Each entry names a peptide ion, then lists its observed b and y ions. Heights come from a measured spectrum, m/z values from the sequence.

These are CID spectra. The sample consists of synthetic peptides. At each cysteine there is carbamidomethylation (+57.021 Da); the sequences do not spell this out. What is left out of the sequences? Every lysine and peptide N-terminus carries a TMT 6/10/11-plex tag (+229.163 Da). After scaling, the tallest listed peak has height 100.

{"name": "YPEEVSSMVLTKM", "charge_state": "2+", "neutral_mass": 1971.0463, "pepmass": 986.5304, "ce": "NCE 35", "peak_list": {"393.234": [43, "b1"], "490.286": [2, "b2"], "507.316": [14, "y2"], "608.364": [23, "y3"], "619.329": [17, "b3"], "677.370": [1, "y10++"], "721.448": [33, "y4"], "741.891": [2, "y11++"], "748.371": [35, "b4"], "790.417": [2, "y12++"], "820.516": [24, "y5"], "847.440": [22, "b5"], "912.005": [59, "b12++"], "934.472": [11, "b6"], "951.557": [13, "y6"], "1021.504": [8, "b7"], "1038.589": [16, "y7"], "1125.621": [45, "y8"], "1152.544": [14, "b8"], "1224.689": [26, "y9"], "1251.613": [20, "b9"], "1353.732": [17, "y10"], "1364.697": [16, "b10"], "1465.745": [7, "b11"], "1482.775": [7, "y11"], "1579.827": [100, "y12"]}}

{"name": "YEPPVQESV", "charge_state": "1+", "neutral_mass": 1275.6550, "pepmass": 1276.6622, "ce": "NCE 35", "peak_list": {"393.234": [3, "b1"], "522.276": [30, "b2"], "619.329": [5, "b3"], "658.341": [2, "y6"], "716.382": [1, "b4"], "755.393": [100, "y7"], "815.450": [16, "b5"], "884.436": [2, "y8"], "943.509": [21, "b6"], "1072.551": [32, "b7"], "1159.583": [13, "b8"]}}

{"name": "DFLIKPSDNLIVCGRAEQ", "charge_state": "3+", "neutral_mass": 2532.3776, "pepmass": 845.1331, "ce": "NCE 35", "peak_list": {"345.197": [12, "b1"], "492.266": [9, "b2"], "538.349": [31, "b5++"], "560.279": [4, "y5"], "586.876": [2, "b6++"], "605.350": [15, "b3"], "630.392": [4, "b7++"], "687.905": [100, "b8++"], "718.434": [13, "b4"], "720.309": [11, "y6"], "729.854": [17, "y13++"], "744.927": [29, "b9++"], "801.469": [33, "b10++"], "819.378": [18, "y7"], "858.011": [22, "b11++"], "907.545": [17, "b12++"], "908.483": [23, "y14++"], "932.462": [12, "y8"], "965.025": [9, "y15++"], "987.560": [3, "b13++"], "1016.071": [3, "b14++"], "1021.567": [5, "y16++"], "1045.546": [6, "y9"], "1075.692": [8, "b5"], "1095.101": [24, "y17++"], "1159.589": [42, "y10"], "1172.744": [1, "b6"], "1194.161": [3, "b17++"], "1274.616": [3, "y11"], "1361.648": [1, "y12"], "1458.701": [22, "y13"]}}